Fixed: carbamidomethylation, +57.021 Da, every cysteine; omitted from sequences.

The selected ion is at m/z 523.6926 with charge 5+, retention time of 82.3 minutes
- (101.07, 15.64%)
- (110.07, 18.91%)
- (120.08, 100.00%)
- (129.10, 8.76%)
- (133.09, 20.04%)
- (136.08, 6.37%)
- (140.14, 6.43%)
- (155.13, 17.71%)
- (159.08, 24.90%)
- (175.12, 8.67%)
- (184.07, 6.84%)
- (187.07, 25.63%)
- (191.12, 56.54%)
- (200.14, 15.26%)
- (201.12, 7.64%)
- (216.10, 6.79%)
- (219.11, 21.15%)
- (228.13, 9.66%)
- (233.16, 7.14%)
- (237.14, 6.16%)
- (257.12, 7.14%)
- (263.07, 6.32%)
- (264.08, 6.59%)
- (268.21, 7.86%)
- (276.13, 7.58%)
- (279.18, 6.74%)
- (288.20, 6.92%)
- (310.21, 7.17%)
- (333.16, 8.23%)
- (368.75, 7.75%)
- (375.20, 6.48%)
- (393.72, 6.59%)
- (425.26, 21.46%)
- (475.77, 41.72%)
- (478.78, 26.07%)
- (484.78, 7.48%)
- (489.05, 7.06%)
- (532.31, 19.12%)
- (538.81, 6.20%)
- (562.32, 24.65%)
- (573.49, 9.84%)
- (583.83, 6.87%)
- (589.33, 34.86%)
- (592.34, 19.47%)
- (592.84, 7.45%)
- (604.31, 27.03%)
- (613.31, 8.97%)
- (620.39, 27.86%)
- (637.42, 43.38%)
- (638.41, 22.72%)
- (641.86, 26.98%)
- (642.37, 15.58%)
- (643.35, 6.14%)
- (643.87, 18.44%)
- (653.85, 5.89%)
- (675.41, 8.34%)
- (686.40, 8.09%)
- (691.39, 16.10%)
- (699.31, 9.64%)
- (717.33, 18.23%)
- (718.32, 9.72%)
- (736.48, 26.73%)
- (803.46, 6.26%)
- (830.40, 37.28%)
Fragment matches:
* 120.08 = Imm-F
* 191.12 = a2
* 475.77 = y7 2+
* 589.33 = y9 2+
* 604.31 = b11-H2O 2+
* 562.32 = y4
* 425.26 = y3
* 219.11 = b2
* 532.31 = y8 2+
* 110.07 = Imm-H
* 101.07 = Imm-Q
* 200.14 = IN-CO internal
* 228.13 = IN internal
* 613.31 = b11 2+
* 175.12 = y1
* 675.41 = y5
* 333.16 = b3
* 201.12 = VT internal
* 276.13 = FQ internal
* 257.12 = QQ internal
* 288.20 = y2
* 216.10 = SQ internal
* 393.72 = y6-NH3 2+
* 375.20 = NLF internal
* 803.46 = y6
* 237.14 = VH internal
* 653.85 = b12-H2O 2+
Potential peptides:
1. AFNSQQLVHVTVINLFQLHHLR - 0.99
PTMs: none | Monoisotopic mass: 2613.4292 Da | Precursor error: -1.0 ppm | Bonds covered: 12 of 21 | Measured neutral mass: 2613.427 Da | Order not fixed by the main ion series: A1-F2, S4-T11, V12-I13

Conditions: Origin (species): Homo sapiens. For digestion, trypsin was used. Frag. method: HCD.